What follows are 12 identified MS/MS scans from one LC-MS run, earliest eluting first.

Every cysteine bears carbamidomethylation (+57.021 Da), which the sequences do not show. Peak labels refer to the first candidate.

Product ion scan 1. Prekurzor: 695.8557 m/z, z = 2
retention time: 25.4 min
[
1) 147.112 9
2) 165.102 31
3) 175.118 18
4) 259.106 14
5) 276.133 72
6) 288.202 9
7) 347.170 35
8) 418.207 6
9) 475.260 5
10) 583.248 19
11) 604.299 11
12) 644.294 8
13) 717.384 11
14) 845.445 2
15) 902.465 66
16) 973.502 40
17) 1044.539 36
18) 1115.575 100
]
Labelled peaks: y1 +R at 175.118 | y4 +QTA at 475.260 | y5 +E at 604.299 | y6 +L at 717.384 | y7 +Q at 845.445 | y8 +G at 902.465 | y9 +A at 973.502 | y10 +A at 1044.539 | y11 +A at 1115.575 | b2 +FQ at 276.133 | b3 +A at 347.170 | b4 +A at 418.207 | b2-17 at 259.106
ID: FQAAAGQLEQTAR (prob. 0.99)
Mods: none; Formula: C59H95N19O20; Share of listed intensity explained: 85%; Backbone bonds with an ion: 9 of 12

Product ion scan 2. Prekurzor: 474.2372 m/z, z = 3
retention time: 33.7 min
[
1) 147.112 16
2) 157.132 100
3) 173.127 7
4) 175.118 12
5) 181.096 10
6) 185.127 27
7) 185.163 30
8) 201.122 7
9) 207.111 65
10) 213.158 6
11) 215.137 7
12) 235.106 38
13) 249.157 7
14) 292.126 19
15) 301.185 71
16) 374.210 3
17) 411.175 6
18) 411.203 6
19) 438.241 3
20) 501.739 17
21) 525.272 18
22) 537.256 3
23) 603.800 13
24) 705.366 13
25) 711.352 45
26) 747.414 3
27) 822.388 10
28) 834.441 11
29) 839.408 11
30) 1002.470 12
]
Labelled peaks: y1 +K at 147.112 | y3 +PG at 301.185 | y4 +H at 438.241 | y5 +S at 525.272 | y6 +W at 711.352 | y7 +Q at 839.408 | y8 +Y at 1002.470 | y8^2 at 501.739 | y9^2 +A at 537.256 | b2 +AL at 185.127 | y7-17 at 822.388 | y7-18^2 at 411.203 | a2 at 157.132 | int. YA-28 at 207.111 | int. YA at 235.106 | int. YQ at 292.126 | int. WSH at 411.175
ID: ALYAYQWSHPGK (prob. 0.99)
Mods: none; Formula: C68H93N17O17; Share of listed intensity explained: 78%; Backbone bonds with an ion: 9 of 11

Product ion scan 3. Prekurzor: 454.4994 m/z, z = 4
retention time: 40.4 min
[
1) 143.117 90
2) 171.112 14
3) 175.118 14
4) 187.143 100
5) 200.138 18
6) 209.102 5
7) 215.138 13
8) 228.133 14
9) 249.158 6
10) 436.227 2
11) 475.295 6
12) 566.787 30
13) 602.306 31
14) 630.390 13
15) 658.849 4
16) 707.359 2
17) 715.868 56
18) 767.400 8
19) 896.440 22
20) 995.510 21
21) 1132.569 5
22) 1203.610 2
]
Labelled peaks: y1 +R at 175.118 | y4 +TAK at 475.295 | y6 +YE at 767.400 | y7 +E at 896.440 | y8 +V at 995.510 | y9 +H at 1132.569 | y9^2 at 566.787 | y10 +A at 1203.610 | y10^2 at 602.306 | y11^2 +I at 658.849 | y12^2 +N at 715.868 | b2 +GI at 171.112 | y12-17^2 at 707.359 | a2 at 143.117 | int. IT-28 at 187.143 | int. AK at 200.138 | int. AH at 209.102 | int. IT at 215.138 | int. IN at 228.133 | int. NIAH at 436.227
ID: GITINIAHVEYETAKR (prob. 0.99)
Mods: none; Formula: C80H131N23O25; Share of listed intensity explained: 96%; Backbone bonds with an ion: 10 of 15

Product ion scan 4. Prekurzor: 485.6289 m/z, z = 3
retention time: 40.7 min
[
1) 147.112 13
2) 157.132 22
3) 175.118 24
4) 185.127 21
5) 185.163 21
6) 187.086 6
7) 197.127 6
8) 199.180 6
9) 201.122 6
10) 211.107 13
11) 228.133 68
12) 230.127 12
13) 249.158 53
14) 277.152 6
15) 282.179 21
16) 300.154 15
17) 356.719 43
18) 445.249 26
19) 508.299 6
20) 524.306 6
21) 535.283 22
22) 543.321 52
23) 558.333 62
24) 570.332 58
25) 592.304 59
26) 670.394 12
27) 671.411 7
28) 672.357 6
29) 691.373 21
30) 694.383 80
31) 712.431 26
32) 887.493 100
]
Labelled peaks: y1 +K at 147.112 | y5 at 535.283 | y6 +G at 592.304 | y7 +V at 691.373 | y9 +PV at 887.493 | y10^2 +K at 508.299 | b2 +VQ at 228.133 | b2-17 at 211.107
ID: VQVIKPVVGPSFGK (prob. 0.99)
Mods: none; Formula: C69H115N17O17; Share of listed intensity explained: 34%; Backbone bonds with an ion: 7 of 13

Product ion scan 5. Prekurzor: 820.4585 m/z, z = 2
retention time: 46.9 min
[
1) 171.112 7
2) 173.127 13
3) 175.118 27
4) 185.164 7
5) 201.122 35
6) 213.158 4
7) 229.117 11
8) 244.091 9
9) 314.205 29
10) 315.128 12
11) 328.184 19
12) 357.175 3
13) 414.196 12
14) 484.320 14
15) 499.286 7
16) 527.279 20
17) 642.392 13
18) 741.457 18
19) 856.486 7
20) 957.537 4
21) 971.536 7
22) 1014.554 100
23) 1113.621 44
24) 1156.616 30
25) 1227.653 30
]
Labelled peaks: y1 +R at 175.118 | y4 +PVI at 484.320 | y6 +GT at 642.392 | y7 +V at 741.457 | y8 +D at 856.486 | y9 +T at 957.537 | y10 +G at 1014.554 | y11 +V at 1113.621 | b2 +VA at 171.112 | b4 +QD at 414.196 | b5 +L at 527.279 | a5 at 499.286 | int. LV-28 at 185.164 | int. DL-28 at 201.122 | int. LV at 213.158 | int. DL at 229.117 | int. QD at 244.091 | int. AQD at 315.128 | int. DLV at 328.184 | int. QDL at 357.175
ID: VAQDLVGTDVGTPVIR (prob. 0.99)
Mods: none; Formula: C71H122N20O24; Share of listed intensity explained: 78%; Backbone bonds with an ion: 10 of 15

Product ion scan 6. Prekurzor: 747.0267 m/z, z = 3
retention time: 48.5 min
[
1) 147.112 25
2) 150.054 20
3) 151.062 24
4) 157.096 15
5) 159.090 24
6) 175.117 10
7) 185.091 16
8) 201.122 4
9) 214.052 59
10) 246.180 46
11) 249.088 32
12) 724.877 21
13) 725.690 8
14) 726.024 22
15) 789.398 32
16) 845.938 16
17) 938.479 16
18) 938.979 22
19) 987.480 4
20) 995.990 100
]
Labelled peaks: y1 +K at 147.112 | y2 +V at 246.180 | y12^2 at 724.877 | y13^2 +E at 789.398 | y14^2 +I at 845.938 | y16^2 +GQ at 938.479 | y17^2 +D at 995.990 | b2 +TM(ox) at 249.088 | y17-17^2 at 987.480 | b2-64 at 185.091 | parent-64^3 at 725.690 | immonium W at 159.090 | y16^2 M+1 at 938.979
ID: TM(ox)DGQIEGRPTAEYLWEVK (prob. 0.90)
Mods: oxidation on M2; Formula: C98H151N25O33S; Share of listed intensity explained: 70%; Backbone bonds with an ion: 7 of 18

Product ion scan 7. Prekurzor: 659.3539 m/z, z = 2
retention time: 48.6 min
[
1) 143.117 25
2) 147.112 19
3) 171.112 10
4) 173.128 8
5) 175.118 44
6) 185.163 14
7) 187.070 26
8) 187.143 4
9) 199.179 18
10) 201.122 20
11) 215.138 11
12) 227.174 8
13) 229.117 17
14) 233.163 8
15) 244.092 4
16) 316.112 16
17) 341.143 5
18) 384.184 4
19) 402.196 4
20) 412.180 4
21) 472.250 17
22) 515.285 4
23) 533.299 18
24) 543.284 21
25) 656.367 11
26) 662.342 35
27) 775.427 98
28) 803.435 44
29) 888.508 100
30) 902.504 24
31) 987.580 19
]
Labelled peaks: y1 +R at 175.118 | y5 at 533.299 | y6 +E at 662.342 | y7 +L at 775.427 | y8 +I at 888.508 | y9 +V at 987.580 | b2 +AD at 187.070 | b3 +G at 244.092 | y5-18 at 515.285 | b5-18 at 412.180 | int. LG-28 at 143.117 | int. LG at 171.112 | int. SL-28 at 173.128 | int. IL-28 at 199.179 | int. SL at 201.122 | int. IL at 227.174
ID: ADGSVILETSLGR (prob. 0.99)
Mods: none; Formula: C55H96N16O21; Share of listed intensity explained: 67%; Backbone bonds with an ion: 8 of 12

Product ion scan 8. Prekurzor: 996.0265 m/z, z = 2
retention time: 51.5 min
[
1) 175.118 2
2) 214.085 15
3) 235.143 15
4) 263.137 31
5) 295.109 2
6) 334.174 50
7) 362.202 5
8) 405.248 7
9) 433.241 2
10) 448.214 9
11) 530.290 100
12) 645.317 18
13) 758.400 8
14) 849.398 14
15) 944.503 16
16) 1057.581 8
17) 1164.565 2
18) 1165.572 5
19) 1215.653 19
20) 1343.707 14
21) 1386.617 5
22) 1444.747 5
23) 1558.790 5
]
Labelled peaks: y3 +TNK at 362.202 | y5 +PA at 530.290 | y6 +D at 645.317 | y7 +I at 758.400 | y9 +SV at 944.503 | y10 +L at 1057.581 | y12 +GT at 1215.653 | y14 +GA at 1343.707 | y15 +T at 1444.747 | b2 +VY at 263.137 | b3 +A at 334.174 | b4 +V at 433.241 | b16 at 1558.790 | a2 at 235.143 | a4 at 405.248 | int. YAVN at 448.214
ID: VYAVNTGAGTLSVIDPATNK (prob. 0.99)
Mods: none; Formula: C87H143N23O30; Share of listed intensity explained: 87%; Backbone bonds with an ion: 13 of 19

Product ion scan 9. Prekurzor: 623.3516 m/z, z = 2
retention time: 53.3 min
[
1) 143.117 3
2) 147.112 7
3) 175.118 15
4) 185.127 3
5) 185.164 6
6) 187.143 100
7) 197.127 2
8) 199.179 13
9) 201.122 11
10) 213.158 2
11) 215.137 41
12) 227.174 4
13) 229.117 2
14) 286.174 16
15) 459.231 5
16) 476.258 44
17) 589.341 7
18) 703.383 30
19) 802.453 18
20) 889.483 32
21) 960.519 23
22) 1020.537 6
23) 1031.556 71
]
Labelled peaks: y1 +R at 175.118 | y4 +PGF at 476.258 | y5 +I at 589.341 | y6 +N at 703.383 | y7 +V at 802.453 | y8 +S at 889.483 | y9 +A at 960.519 | y10 +A at 1031.556 | b2 +TI at 215.137 | b3 +A at 286.174 | y4-17 at 459.231 | b2-18 at 197.127 | a2 at 187.143 | int. IA at 185.127
ID: TIAASVNIPGFR (prob. 0.99)
Mods: none; Formula: C56H92N16O16; Share of listed intensity explained: 88%; Backbone bonds with an ion: 8 of 11

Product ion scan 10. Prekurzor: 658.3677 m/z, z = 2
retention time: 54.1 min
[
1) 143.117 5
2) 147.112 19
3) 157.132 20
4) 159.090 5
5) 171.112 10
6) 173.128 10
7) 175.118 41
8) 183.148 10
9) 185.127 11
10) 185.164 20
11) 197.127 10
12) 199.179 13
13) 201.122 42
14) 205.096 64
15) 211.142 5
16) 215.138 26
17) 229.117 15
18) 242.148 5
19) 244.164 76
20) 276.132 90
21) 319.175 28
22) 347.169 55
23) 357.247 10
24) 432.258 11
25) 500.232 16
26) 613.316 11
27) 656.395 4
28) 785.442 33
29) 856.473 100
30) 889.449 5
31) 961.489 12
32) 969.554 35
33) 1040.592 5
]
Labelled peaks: y1 +K at 147.112 | y2 +P at 244.164 | y3 +L at 357.247 | y6 +EGL at 656.395 | y7 +E at 785.442 | y8 +A at 856.473 | y9 +I at 969.554 | y10 +A at 1040.592 | b2 +FG at 205.096 | b3 +A at 276.132 | b4 +A at 347.169 | a4 at 319.175 | int. GL-28 at 143.117 | int. AI-28 at 157.132 | int. GL at 171.112 | int. LP-28 at 183.148 | int. AI at 185.127 | int. LP at 211.142
ID: FGAAIAEEGLLPK (prob. 0.99)
Mods: none; Formula: C61H98N14O18; Share of listed intensity explained: 71%; Backbone bonds with an ion: 9 of 12

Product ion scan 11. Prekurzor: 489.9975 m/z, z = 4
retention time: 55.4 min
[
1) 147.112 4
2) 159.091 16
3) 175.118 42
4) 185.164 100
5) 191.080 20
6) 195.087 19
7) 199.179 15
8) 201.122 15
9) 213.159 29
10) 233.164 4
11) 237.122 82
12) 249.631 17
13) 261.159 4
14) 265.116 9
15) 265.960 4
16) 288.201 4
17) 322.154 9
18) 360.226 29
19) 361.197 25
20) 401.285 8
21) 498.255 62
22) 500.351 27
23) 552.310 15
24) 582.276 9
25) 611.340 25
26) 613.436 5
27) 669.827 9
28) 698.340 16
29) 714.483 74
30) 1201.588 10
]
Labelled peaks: y1 +R at 175.118 | y2 +W at 361.197 | y3 +H at 498.255 | y3^2 at 249.631 | y4 +L at 611.340 | y10 at 1201.588 | y11^2 +H at 669.827 | y12^2 +G at 698.340 | y14^3 +YW at 582.276 | b2 +LV at 213.159 | a2 at 185.164 | int. GH at 195.087 | immonium W at 159.091
ID: LVYWGHSSSTDLLHWR (prob. 0.99)
Mods: none; Formula: C91H129N25O24; Share of listed intensity explained: 54%; Backbone bonds with an ion: 8 of 15

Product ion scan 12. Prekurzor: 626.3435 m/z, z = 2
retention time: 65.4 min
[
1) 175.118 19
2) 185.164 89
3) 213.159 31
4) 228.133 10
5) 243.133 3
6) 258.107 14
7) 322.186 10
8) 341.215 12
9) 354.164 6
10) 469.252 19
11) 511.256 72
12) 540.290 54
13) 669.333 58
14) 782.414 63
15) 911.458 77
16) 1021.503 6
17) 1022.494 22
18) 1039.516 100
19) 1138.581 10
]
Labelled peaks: y1 +R at 175.118 | y2 +F at 322.186 | y3 +F at 469.252 | y4 +A at 540.290 | y5 +E at 669.333 | y6 +L at 782.414 | y7 +E at 911.458 | y8 +Q at 1039.516 | y9 +V at 1138.581 | b2 +IV at 213.159 | b3 +Q at 341.215 | y8-18 at 1021.503 | y8-17 at 1022.494 | y8-18^2 at 511.256 | a2 at 185.164 | int. VQ at 228.133 | int. EL at 243.133 | int. QE at 258.107
ID: IVQELEAFFR (prob. 0.99)
Mods: none; Formula: C59H90N14O16; Share of listed intensity explained: 99%; Backbone bonds with an ion: 9 of 9

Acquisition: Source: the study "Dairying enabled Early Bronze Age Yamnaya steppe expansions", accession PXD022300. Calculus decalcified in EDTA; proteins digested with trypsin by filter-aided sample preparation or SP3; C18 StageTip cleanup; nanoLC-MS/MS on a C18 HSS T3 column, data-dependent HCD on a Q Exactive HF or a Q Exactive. Conditions of this sample: organism: Homo sapiens; material: dental calculus (ancient). Cleaved with trypsin. The experiment used Q Exactive HF as its mass spectrometer.